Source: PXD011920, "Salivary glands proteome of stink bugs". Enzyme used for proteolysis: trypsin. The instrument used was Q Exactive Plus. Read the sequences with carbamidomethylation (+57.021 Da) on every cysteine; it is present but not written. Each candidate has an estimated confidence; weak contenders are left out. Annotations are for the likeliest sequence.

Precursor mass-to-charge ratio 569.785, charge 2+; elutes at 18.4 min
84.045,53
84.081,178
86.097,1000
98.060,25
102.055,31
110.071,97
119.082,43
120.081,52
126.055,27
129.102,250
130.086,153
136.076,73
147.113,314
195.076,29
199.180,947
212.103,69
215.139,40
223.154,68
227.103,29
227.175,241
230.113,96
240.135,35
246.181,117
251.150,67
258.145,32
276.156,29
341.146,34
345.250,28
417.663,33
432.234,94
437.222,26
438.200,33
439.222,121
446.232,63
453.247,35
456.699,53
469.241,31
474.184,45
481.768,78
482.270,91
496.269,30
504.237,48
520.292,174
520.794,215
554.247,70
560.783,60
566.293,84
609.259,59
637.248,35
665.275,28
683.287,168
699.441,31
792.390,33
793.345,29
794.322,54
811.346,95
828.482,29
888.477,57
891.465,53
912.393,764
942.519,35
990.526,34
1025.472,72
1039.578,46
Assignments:
147.11,y1 +K
276.16,y2 +E
439.22,y3 +Y
554.25,y4 +D
683.29,y5 +E
811.35,y6 +Q
912.39,y7 +T
456.70,y7^2+
1025.47,y8 +I
227.18,b2 +LI
129.10,y1-H2O
130.09,y1-NH3
258.15,y2-H2O
665.28,y5-H2O
794.32,y6-NH3
504.24,y8-H2O^2+
199.18,a2
560.78,precursor-H2O^2+
212.10,int. TQ-H2O
215.14,int. IT
230.11,int. TQ
474.18,int. TQED
84.05,imm(E-H2O)
84.08,imm(K-NH3)
86.10,imm(L/I)
102.06,imm(E)
136.08,imm(Y)
Best hit: LITQEDYEK
Reliability: very high, 99%
Share of listed intensity explained: 71%; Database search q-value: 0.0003; Observed mass: 1137.555 Da; Order not fixed by the main ion series: none